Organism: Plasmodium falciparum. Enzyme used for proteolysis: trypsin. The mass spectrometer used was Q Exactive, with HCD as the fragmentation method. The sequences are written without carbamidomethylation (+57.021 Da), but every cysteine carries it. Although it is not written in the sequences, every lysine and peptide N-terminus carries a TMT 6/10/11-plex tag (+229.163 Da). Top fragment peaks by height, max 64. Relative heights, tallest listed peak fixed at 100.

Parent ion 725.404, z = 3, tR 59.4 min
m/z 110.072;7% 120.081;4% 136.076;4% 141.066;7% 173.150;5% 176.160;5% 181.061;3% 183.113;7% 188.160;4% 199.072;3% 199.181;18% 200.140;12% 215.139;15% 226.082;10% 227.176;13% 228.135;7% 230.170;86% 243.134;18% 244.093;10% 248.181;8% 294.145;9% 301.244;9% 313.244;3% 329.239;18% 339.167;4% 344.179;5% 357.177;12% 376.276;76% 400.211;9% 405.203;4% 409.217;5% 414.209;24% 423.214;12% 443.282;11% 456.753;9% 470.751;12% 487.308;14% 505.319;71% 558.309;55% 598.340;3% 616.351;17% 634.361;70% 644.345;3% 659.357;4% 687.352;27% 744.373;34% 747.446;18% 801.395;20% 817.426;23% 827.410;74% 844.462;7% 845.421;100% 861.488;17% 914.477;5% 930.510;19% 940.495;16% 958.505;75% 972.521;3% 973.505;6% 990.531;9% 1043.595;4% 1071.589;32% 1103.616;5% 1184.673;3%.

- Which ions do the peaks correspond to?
  376.276 (y1), 505.319 (y2), 634.361 (y3), 747.446 (y4), 861.488 (y5), 990.531 (y6), 1103.616 (y7), 329.239 (b1), 443.282 (b2), 558.309 (b3), 687.352 (b4), 744.373 (b5), 845.421 (b6), 958.505 (b7), 1071.589 (b8), 1184.673 (b9), 487.308 (y2-18), 616.351 (y3-18), 844.462 (y5-17), 972.521 (y6-18), 973.505 (y6-17), 914.477 (y14-18^2), 827.410 (b6-18), 940.495 (b7-18), 301.244 (a1), 659.357 (a4), 817.426 (a6), 930.510 (a7), 1043.595 (a8), 199.181 (int(LL-28)), 200.140 (int(NL-28)), 215.139 (int(TL)), 226.082 (int(EN-18)), 227.176 (int(LL)), 228.135 (int(NL)), 243.134 (int(LE)), 244.093 (int(EN)), 339.167 (int(LEN-18)), 357.177 (int(LEN)), 230.170 (tag ion)

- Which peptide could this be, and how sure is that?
  * VNDEGTLLLENLEEK (firm)

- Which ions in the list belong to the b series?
  b1, b2, b3, b4, b5, b6, b7, b8 and b9.

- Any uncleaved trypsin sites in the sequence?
  Zero.

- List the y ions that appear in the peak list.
  y1, y2, y3, y4, y5, y6 and y7.

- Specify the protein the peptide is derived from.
  Polyadenylate-binding protein-interacting protein 1, putative (PF3D7_1107300, Q8IIS9), residues 2313 to 2327.